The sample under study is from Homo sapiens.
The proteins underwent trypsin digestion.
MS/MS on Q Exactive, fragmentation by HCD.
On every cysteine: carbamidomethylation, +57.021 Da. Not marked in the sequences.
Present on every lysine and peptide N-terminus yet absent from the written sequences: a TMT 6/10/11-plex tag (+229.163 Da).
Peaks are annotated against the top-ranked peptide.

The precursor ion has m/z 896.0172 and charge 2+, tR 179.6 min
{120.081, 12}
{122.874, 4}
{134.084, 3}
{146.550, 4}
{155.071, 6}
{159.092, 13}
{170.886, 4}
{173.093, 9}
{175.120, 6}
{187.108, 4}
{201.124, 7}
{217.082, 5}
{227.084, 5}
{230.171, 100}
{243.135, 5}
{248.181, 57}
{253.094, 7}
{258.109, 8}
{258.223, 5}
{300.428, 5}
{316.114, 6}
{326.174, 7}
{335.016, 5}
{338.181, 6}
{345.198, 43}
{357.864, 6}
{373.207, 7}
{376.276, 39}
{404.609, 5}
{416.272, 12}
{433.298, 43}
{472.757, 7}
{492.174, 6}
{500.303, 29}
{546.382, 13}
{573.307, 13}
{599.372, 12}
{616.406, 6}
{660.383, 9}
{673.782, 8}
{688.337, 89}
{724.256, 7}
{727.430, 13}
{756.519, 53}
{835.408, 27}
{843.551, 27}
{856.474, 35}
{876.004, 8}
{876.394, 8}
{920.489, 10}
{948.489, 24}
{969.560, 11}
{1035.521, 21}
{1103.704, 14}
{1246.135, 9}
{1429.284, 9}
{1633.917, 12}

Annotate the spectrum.
y(1)+ at 376.276 | y(2)+ at 433.298 | y(3)+ at 546.382 | y(5)+ at 756.519 | y(6)+ at 843.551 | y(8)+ at 1103.704 | b(1)+ at 345.198 | b(3)+ at 573.307 | b(4)+ at 688.337 | b(5)+ at 835.408 | b(6)+ at 948.489 | b(7)+ at 1035.521 | a(2)+ at 416.272 | a(6)+ at 920.489 | LS internal at 201.124 | imm(F) at 120.081 | intact tag at 230.171

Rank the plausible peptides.
DVEDFLSPLLGK 99%

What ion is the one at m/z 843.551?
The ion observed at m/z 843.551 is y(6)+. It represents the last 6 residues (SPLLGK), charge 1+.